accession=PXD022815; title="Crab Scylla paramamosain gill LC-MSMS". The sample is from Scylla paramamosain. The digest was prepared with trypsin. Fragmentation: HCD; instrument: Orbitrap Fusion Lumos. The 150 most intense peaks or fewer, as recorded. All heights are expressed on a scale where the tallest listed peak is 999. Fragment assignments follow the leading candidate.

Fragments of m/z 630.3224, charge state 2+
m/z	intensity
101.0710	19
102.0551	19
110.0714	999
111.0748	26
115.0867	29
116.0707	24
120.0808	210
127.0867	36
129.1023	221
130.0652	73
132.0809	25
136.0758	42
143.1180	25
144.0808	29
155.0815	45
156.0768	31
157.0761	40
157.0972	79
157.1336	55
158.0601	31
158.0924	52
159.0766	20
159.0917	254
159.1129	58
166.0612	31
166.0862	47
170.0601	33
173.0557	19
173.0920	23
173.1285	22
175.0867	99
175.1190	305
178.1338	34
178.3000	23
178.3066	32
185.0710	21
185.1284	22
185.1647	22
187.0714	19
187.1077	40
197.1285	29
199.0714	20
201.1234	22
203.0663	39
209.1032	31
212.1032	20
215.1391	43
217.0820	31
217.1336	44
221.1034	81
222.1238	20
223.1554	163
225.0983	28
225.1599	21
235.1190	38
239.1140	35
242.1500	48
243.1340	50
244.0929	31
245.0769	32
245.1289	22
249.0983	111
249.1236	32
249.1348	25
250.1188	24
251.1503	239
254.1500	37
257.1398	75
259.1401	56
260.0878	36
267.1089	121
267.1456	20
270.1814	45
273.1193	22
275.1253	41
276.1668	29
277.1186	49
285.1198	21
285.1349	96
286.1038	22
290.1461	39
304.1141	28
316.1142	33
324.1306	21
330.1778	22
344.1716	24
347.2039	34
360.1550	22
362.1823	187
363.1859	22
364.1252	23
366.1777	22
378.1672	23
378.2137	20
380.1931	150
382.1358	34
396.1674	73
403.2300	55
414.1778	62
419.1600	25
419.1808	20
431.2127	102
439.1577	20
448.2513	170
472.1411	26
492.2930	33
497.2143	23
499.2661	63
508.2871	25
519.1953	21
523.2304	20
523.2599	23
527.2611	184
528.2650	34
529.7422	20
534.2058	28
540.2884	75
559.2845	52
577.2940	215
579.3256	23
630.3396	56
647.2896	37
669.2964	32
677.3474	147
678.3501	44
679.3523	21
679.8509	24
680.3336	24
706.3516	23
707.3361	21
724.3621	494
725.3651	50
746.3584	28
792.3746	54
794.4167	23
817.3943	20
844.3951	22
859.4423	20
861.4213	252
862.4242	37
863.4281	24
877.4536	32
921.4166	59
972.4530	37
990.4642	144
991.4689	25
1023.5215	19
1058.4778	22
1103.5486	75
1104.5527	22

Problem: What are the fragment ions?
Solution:
ion	m/z
imm(H)	110.0714
y6	724.3621
y1	175.1190
y7	861.4213
a2	129.1023
y5	577.2940
imm(F)	120.0808
internal-LEH-H2O	362.1823
internal-LEHF	527.2611
y4	448.2513
internal-LEH	380.1931
y8	990.4642
internal-EH	267.1089
internal-EH-H2O	249.0983
y7^2	431.2127
internal-HF	285.1349
b2	157.0972
internal-HF-CO	257.1398
y9	1103.5486
internal-EHF-H2O	396.1674
internal-EHF	414.1778
y2-NH3	259.1401
y5-H2O	559.2845
y1-NH3	158.0924
internal-LE	243.1340
y6 iso1	725.3651
internal-FE	277.1186
internal-TA-H2O	155.0815
b3	270.1814
internal-LE-CO	215.1391
y8-H2O	972.4530
y7 iso1	862.4242
internal-EH-CO	239.1140
internal-LEHF iso1	528.2650
y3	347.2039
internal-FE-CO	249.1236
y2	276.1668
imm(H) iso1	111.0748
y8 iso1	991.4689
y7 iso2	863.4281
y6-H2O	706.3516
internal-TA	173.0920
internal-FET	378.1672
y7-NH3	844.3951
internal-FET-H2O	360.1550
y3-NH3	330.1778
internal-LEH-H2O iso1	363.1859
y9 iso1	1104.5527
y6-NH3	707.3361
imm(E)	102.0551

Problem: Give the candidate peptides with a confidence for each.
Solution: GVLEHFETATR
Estimated probability: 99%
Other candidates: none found

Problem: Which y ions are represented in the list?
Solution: y1, y2, y3, y4, y5, y6, y7, y8 and y9.

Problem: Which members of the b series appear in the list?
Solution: b2 and b3.

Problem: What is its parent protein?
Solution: Tyrosinase copper-binding domain-containing protein (O3P69_015331, A0AAW0T4M2), residues 419 to 429 (shared; other genes: 6).